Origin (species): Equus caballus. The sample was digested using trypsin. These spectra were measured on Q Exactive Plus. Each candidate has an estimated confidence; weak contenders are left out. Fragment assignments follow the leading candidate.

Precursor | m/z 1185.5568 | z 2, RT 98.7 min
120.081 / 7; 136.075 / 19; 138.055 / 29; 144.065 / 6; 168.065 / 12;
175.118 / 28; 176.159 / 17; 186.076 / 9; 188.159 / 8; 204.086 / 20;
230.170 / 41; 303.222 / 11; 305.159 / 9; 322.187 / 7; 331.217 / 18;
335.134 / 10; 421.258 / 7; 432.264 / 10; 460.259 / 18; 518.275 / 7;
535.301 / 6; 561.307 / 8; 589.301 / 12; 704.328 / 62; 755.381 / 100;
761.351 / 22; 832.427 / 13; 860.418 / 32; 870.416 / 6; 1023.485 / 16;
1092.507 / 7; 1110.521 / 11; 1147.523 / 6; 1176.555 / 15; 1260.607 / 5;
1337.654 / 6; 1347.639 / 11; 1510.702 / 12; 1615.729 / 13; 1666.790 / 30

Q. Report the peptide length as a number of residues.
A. 18 residues.

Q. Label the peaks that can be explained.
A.
120.081	immonium F
136.075	immonium Y
175.118	y1
230.170	cleaved tag
303.222	a1
305.159	y2-NH3
322.187	y2
331.217	b1
335.134	internal GYN
421.258	y3
432.264	a2
460.259	b2
518.275	y4-NH3
535.301	y4
561.307	a3
589.301	b3
704.328	b4
755.381	y6
761.351	b5
832.427	a6
860.418	b6
870.416	y7
1023.485	b7
1092.507	b8-H2O
1110.521	b8
1147.523	y9
1176.555	p-H2O++
1260.607	y10
1337.654	b10
1347.639	y11
1510.702	y12
1615.729	b12
1666.790	y14

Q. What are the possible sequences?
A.
* [TMT6plex]-TEEDGVYSLNYDGYNVFR (0.99)

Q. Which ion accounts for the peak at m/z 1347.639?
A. The ion y11 accounts for m/z 1347.639: the last 11 residues (SLNYDGYNVFR), charge 1+.

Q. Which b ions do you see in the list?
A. b1, b2, b3, b4, b5, b6, b7, b8, b10 and b12.